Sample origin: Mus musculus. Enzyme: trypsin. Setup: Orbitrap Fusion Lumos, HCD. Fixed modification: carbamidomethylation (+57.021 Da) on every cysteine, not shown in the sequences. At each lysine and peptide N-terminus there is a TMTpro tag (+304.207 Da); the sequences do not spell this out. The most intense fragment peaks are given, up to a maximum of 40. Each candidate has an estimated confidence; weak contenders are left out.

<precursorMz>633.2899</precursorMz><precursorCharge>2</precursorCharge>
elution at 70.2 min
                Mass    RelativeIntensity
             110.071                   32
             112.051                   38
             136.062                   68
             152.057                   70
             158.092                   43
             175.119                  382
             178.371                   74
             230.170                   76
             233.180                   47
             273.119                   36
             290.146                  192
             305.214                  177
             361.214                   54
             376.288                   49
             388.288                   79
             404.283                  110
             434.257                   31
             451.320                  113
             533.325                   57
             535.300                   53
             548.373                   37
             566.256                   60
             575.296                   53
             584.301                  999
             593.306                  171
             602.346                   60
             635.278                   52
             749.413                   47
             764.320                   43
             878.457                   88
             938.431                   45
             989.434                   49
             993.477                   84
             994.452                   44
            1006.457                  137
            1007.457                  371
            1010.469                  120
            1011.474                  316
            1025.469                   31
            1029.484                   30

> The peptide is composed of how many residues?
Residues: 7.

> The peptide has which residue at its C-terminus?
The residue is arginine (R).

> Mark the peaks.
158.092	y1-NH3
175.119	y1
273.119	y2-NH3
290.146	y2
305.214	cleaved tag
376.288	a1
404.283	b1
533.325	b2
566.256	y4
584.301	p-H3PO4 2+
602.346	b3-H3PO4
635.278	y5-H3PO4
749.413	b4-H3PO4
764.320	y6-H3PO4
878.457	b5-H3PO4
993.477	b6-H3PO4

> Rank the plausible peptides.
VES(+79.97)FEDR
ID confidence: confident